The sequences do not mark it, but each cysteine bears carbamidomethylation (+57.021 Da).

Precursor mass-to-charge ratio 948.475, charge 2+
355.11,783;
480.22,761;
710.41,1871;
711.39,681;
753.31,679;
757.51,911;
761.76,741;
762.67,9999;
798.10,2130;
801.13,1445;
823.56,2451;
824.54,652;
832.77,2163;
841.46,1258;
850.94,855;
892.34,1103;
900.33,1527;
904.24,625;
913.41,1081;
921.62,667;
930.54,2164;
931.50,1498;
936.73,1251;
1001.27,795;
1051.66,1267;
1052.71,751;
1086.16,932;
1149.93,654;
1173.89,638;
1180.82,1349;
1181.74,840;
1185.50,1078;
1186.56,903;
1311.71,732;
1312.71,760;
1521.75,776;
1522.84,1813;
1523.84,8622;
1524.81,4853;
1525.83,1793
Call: ITSAPDMEDILTESEIK[Label:2H(4)] (99%)
Mods: a SILAC label on K17
Explained intensity: 67%
Protein: Translin-associated protein X (TSNAX, Q99598)
Stretches of unproven order: P5-D6, T12-E13, S14-K17
Peak assignments: 355.11 (b4-H2O); 480.22 (y4); 710.41 (y6); 711.39 (y6 isotope); 762.67 (y13++); 798.10 (y14++); 823.56 (y7); 824.54 (y7 isotope); 832.77 (y15-H2O++); 841.46 (y15++); 892.34 (y16++); 936.73 (y8); 1051.66 (y9); 1052.71 (y9 isotope); 1180.82 (y10); 1181.74 (y10 isotope); 1311.71 (y11); 1312.71 (y11 isotope); 1523.84 (y13); 1524.81 (y13 isotope)

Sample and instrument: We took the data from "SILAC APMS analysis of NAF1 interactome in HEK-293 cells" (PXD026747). Sample: Homo sapiens. The sample: strain: Flp-In T-REx 293; material: cells; time: 3 h induction. The proteins were cleaved with trypsin. For these measurements the instrument was LTQ Orbitrap Elite. Fragment masses are of low resolution, good to about 0.5 m/z.